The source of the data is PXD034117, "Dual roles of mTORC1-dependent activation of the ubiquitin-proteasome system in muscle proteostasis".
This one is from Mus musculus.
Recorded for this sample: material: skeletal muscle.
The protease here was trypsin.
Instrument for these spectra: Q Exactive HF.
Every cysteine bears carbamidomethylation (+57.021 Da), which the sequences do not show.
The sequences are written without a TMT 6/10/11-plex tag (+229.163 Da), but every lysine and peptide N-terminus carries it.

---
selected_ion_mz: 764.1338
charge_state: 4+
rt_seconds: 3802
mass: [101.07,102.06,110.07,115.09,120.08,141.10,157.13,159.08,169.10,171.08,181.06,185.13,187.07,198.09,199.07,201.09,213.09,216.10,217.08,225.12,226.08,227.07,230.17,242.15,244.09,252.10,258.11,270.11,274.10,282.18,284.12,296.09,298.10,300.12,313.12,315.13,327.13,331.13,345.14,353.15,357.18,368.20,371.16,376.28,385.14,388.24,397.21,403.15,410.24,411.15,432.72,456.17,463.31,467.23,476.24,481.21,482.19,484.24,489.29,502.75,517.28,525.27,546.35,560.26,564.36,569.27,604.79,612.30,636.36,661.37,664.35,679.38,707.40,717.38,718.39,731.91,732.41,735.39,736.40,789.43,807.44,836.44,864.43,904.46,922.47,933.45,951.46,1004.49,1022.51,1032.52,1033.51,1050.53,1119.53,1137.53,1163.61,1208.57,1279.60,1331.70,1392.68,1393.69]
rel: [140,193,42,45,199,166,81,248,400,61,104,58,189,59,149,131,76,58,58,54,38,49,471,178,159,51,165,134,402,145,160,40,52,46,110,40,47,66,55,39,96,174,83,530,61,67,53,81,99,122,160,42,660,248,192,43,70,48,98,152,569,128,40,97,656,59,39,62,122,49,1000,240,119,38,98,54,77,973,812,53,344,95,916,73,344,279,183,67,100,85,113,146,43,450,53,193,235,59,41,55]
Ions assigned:
  664.35 b4
  735.39 b5
  864.43 b6
  736.40 y5
  463.31 y2
  564.36 y3
  517.28 b3
  376.28 y1
  230.17 cleaved tag
  1137.53 b9
  274.10 internal SAD
  169.10 internal PA
  807.44 y6
  922.47 y7
  933.45 b7-H2O
  159.08 internal SA
  679.38 y4
  1279.60 b11
  120.08 F immonium
  102.06 E immonium
  1208.57 b10
  187.07 internal AD
  951.46 b7
  242.15 internal LQ
  141.10 internal PA-CO
  258.11 internal ADA
  284.12 internal DPA
  244.09 internal QD
  199.07 internal ES-H2O
  1050.53 y8
  282.18 internal PAL
  101.07 Q immonium
  201.09 internal AE
  525.27 internal PALQD
  636.36 a4
  707.40 a5
  1033.51 y8-NH3
  313.12 internal QSD-H2O
  1022.51 b8
  410.24 internal PALQ
  718.39 y5-H2O
  489.29 a3
  357.18 internal LQD
  836.44 a6
  1032.52 y8-H2O
  371.16 internal SDPA
  157.13 internal AL-CO
  403.15 internal ESAD
  213.09 internal DP
  904.46 y7-H2O
  1004.49 b8-H2O
  388.24 b2
  331.13 internal QSD
  198.09 internal QS-H2O
  1331.70 y11
  216.10 internal QS
  217.08 internal ES
  185.13 internal AL
  345.14 internal SADA
  1393.69 b12 iso1
  1163.61 y9
  789.43 y6-H2O
  397.21 internal DPAL
  661.37 y4-H2O
  300.12 internal SDP
  1119.53 b9-H2O
  1392.68 b12
  315.13 internal QDA
  546.35 y3-H2O
  717.38 b5-H2O
Sequence: GTEFAESADAALQSDPALQDAGDTSK [confident]
Modified residues: only the fixed ones; Theoretical neutral mass: 3052.4879 Da; Backbone bonds with an ion: 21 of 25; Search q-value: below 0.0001; Protein match: Glycophorin-C (Gypc, Q78HU7); Taxon: Mus musculus; Observed mass: 3052.506 Da; Stretches of unproven order: G1-T2, Q13-D15, P16-A17